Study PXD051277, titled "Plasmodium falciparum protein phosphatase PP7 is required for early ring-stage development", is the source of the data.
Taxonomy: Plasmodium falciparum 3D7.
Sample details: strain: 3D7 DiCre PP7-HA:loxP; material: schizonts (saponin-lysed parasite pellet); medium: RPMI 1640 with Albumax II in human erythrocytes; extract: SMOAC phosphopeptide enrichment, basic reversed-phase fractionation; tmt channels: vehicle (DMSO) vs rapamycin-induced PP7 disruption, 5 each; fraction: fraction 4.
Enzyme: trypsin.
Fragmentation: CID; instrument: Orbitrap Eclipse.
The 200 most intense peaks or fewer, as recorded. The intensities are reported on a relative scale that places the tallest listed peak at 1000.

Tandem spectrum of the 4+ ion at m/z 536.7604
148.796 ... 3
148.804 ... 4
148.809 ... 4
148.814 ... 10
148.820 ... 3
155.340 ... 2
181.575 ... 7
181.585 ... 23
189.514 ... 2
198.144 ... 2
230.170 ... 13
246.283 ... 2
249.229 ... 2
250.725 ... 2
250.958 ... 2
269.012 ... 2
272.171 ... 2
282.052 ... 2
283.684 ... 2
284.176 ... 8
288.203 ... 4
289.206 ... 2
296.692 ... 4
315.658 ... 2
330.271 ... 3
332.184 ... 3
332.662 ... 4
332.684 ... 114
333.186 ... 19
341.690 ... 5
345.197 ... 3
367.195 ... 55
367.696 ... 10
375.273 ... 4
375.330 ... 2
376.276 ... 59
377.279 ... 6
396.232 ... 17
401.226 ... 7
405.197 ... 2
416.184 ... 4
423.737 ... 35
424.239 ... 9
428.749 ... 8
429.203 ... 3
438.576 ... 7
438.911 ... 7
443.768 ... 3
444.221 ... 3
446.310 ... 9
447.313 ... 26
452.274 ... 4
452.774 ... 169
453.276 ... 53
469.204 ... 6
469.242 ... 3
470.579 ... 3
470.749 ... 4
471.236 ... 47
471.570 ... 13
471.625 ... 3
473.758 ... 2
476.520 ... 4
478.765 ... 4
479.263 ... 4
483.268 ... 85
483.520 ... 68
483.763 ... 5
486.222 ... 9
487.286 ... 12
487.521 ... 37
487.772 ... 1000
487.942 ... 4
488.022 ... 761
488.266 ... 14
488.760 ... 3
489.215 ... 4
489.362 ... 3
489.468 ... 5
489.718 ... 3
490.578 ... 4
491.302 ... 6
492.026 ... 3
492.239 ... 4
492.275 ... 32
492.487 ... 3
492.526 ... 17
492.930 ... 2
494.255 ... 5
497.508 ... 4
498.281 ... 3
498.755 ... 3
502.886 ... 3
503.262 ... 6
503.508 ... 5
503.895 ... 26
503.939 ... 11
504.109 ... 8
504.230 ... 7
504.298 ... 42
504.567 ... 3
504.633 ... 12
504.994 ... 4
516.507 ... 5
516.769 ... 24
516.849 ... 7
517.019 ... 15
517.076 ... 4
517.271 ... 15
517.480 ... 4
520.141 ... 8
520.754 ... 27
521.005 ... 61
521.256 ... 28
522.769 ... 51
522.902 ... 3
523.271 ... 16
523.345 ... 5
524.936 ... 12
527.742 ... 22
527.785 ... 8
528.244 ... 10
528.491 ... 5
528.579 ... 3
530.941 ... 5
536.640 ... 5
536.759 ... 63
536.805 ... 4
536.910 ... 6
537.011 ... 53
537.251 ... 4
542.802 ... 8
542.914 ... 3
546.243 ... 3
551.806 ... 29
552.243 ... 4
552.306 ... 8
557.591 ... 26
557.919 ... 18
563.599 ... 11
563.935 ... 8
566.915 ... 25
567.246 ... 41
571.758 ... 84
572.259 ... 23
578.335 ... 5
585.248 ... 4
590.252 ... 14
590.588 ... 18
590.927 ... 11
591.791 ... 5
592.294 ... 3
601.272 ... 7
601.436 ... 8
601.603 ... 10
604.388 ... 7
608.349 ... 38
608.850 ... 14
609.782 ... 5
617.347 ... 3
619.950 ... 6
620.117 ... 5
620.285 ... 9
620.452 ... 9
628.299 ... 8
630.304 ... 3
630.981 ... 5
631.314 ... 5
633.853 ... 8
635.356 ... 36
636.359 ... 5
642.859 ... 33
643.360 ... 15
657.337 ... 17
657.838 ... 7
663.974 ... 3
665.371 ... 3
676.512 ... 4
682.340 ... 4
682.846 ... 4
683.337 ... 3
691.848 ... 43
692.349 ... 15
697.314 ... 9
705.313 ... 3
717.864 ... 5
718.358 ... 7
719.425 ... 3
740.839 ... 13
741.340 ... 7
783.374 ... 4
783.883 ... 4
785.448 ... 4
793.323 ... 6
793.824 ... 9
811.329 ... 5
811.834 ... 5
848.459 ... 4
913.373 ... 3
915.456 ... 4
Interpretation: (+229.16)-RYDS(+79.97)IES(+79.97)LRGSDK(+229.16) [99%]
Modifications: a TMT 6/10/11-plex tag on the N-terminus, phosphorylation on S4, phosphorylation on S7 and a TMT 6/10/11-plex tag on K13 | Matched intensity: 26% | Bond coverage: 8 of 12 | Protein match: Zinc finger protein, putative (PF3D7_0308100, O77322) | Position in protein: 952-964 | Taxon: Plasmodium falciparum | Observed mass: 2143.012 Da | Residues whose order the peaks leave open: R1-D3, I5-S7
Peak assignments: {"452.77": "y6(2+)", "332.68": "b3(2+)", "571.76": "b7-H3PO4(2+)", "536.76": "p(4+)", "376.28": "y1", "367.20": "b4-H3PO4(2+)", "453.28": "y6(2+) 13C", "537.01": "p(4+) 13C", "691.85": "y10-H3PO4(2+)", "608.35": "y9-H3PO4(2+)", "635.36": "y4", "423.74": "b5-H3PO4(2+)", "551.81": "y8-H3PO4(2+)", "503.90": "b9(3+)", "572.26": "b7-H3PO4(2+) 13C", "333.19": "b3(2+) 13C", "590.59": "b12(3+) 13C", "396.23": "y5(2+)", "657.34": "y9(2+)", "692.35": "y10-H3PO4(2+) 13C", "608.85": "y9-H3PO4(2+) 13C", "590.25": "b12(3+)", "230.17": "intact tag", "740.84": "y10(2+)", "487.29": "y7-H3PO4(2+)", "590.93": "b12(3+) 13C2", "367.70": "b4-H3PO4(2+) 13C", "424.24": "b5-H3PO4(2+) 13C", "552.31": "y8-H3PO4(2+) 13C", "628.30": "b8-H3PO4(2+)", "741.34": "y10(2+) 13C", "504.23": "b9(3+) 13C", "657.84": "y9(2+) 13C", "377.28": "y1 13C", "491.30": "y2", "591.79": "y8-H2O(2+)", "636.36": "y4 13C", "578.34": "y3", "416.18": "b4(2+)", "522.90": "b10(3+)", "617.35": "y4-H2O", "592.29": "y8-H2O(2+) 13C", "443.77": "y6-H2O(2+)", "504.57": "b9(3+) 13C2"}